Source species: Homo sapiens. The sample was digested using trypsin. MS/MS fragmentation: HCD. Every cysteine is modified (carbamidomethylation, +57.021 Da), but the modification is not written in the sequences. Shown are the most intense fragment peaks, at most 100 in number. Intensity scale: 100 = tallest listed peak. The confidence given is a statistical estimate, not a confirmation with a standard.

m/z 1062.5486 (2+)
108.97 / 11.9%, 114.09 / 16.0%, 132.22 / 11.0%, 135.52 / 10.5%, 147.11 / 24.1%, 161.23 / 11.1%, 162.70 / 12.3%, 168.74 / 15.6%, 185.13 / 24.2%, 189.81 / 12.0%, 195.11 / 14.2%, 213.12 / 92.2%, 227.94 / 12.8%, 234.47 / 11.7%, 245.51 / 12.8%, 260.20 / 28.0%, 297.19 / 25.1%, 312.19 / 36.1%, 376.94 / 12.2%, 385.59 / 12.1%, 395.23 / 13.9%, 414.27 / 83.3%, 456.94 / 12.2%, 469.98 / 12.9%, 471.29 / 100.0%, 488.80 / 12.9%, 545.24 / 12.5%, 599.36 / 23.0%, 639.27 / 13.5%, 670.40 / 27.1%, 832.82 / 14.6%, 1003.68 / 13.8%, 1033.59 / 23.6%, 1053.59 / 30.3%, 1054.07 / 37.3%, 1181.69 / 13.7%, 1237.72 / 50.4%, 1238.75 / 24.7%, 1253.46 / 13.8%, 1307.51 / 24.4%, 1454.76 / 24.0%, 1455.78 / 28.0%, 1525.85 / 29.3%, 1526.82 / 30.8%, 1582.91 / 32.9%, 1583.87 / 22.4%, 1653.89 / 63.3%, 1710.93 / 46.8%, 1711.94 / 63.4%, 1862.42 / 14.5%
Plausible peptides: {"[Acetyl]-VAVTEGCQPSRVQAQGPGLK": 0.90}
Modifications: acetylation on the N-terminus | Calculated monoisotopic mass: 2123.0793 Da | Precursor mass error: +1.6 ppm | Intensity explained: 40% | Source protein: Filamin-B (FLNB, O75369) | Position in protein: 1320-1339 | Organism: Homo sapiens | Measured neutral mass: 2123.083 Da
Labelled peaks:
ion	m/z
y5	471.29
b2	213.12
y4	414.27
y12	1237.72
b3	312.19
y2	260.20
y7	670.40
a2	185.13
y1	147.11
y6	599.36
a1	114.09
b2-H2O	195.11
b4-H2O	395.23